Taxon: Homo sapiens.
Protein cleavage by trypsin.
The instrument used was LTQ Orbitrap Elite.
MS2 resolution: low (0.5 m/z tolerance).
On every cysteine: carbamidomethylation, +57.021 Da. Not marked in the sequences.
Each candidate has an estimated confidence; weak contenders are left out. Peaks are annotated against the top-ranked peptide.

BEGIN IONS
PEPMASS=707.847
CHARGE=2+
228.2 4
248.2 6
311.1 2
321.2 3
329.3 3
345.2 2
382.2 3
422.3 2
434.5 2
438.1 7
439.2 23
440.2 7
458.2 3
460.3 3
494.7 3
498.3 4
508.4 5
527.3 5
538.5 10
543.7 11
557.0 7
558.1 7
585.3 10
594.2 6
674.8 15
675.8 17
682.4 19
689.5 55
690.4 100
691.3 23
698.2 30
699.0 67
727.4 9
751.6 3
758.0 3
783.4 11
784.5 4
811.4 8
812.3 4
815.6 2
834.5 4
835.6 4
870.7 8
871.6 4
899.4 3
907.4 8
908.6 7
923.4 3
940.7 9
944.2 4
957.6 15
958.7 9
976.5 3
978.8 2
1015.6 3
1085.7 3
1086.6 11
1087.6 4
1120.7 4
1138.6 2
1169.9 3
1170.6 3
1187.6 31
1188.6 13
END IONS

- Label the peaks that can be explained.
  precursor-18^2+	699.0
y12	1187.6
y4	439.2
y7	682.4
y10	957.6
y12 13C	1188.6
y8	783.4
y11	1086.6
y12-18^2+	585.3
y5	538.5
y10 13C	958.7
y9	870.7
b5-18	527.3
b2	228.2
y8 13C	784.5
y11 13C	1087.6
b12	1120.7
y9 13C	871.6
b3	329.3
b4	458.2
y3	382.2
b11-18	1015.6
b10	976.5
y4-17	422.3
b3-18	311.1

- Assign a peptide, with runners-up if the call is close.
  #1 VQTESSTGSVGSNR[+6.0201] (secure)

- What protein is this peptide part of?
  Protein pelota homolog (PELO, Q9BRX2), residues 47 to 60.

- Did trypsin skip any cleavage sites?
  None.